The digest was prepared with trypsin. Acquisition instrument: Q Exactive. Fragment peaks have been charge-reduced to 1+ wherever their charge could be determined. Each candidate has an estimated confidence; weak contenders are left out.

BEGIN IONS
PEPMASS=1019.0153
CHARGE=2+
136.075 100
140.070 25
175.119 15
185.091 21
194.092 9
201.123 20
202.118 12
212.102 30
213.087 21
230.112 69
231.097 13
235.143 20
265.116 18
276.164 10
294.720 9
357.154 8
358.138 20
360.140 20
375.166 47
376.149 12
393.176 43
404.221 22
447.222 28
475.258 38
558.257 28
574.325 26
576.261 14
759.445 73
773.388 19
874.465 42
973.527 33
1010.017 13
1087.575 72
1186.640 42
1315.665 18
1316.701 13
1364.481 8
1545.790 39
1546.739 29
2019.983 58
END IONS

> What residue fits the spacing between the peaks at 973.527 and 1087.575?
Observed difference: 114.048. Matching residue: asparagine (N). Residue mass: 114.043.

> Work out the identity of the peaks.
- y1, 175.12
- y2, 276.16
- y3, 404.22
- y4, 475.26
- y5, 574.33
- y6, 759.45
- y7, 874.47
- y8, 973.53
- y9, 1087.58
- y10, 1186.64
- y13, 1545.79
- y13++, 773.39
- b2, 230.11
- b3, 393.18
- b2-H2O, 212.10
- b2-NH3, 213.09
- b3-H2O, 375.17
- b3-NH3, 376.15
- b5-NH3, 576.26
- a2, 202.12
- int. VT, 201.12
- int. TE, 231.10
- int. TY, 265.12
- int. TEE, 360.14
- immonium Y, 136.08

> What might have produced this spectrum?
QTYVTEEVNVDK[+57.0215]VAQTR
Assignment confidence: 90%
Lower-ranked matches: none close

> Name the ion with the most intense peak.
m/z 136.075 is assigned as immonium Y, that is, the immonium ion of tyrosine.

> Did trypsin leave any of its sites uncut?
No site was missed.